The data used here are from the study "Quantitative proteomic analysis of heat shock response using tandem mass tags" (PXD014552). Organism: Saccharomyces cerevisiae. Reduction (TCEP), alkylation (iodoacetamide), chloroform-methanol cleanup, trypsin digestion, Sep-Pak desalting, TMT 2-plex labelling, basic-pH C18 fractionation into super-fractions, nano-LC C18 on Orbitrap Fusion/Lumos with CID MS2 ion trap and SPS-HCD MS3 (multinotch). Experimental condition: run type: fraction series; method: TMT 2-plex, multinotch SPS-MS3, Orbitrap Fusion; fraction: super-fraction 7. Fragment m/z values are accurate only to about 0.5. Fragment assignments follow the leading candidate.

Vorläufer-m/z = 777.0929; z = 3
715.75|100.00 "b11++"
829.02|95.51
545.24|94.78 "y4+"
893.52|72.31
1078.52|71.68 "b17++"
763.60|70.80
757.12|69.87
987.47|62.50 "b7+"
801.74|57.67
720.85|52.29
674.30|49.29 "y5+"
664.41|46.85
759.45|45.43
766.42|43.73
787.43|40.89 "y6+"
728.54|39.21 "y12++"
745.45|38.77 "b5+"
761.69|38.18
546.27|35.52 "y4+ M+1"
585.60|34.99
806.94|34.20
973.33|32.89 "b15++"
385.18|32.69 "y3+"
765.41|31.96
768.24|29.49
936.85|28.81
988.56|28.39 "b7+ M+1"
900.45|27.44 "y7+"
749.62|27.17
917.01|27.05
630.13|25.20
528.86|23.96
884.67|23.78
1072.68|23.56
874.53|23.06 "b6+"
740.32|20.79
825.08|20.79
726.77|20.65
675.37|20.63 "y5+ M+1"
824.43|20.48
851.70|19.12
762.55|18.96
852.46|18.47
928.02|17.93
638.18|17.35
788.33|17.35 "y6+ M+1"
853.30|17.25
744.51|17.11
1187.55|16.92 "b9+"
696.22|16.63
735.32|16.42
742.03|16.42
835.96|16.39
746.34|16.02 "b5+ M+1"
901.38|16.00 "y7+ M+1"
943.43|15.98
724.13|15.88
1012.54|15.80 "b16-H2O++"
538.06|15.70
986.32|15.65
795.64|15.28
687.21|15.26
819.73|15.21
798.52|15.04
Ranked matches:
  [TMT6plex]-TVSLDEISLNQLLEC[Carbamidomethyl]PIR | firm
Modifications: a TMT 6/10/11-plex tag on the N-terminus and carbamidomethylation on C15
Chemical formula: C98[13C]4H174N25[15N]O33S
Monoisotopic mass: 2328.2562 Da
Precursor error: +0.3 ppm
Protein: Exocyst complex component SEC3 (SEC3, P33332)
Residues the ladder does not order: T1-D5, S8-L9, N10-Q11, P16-I17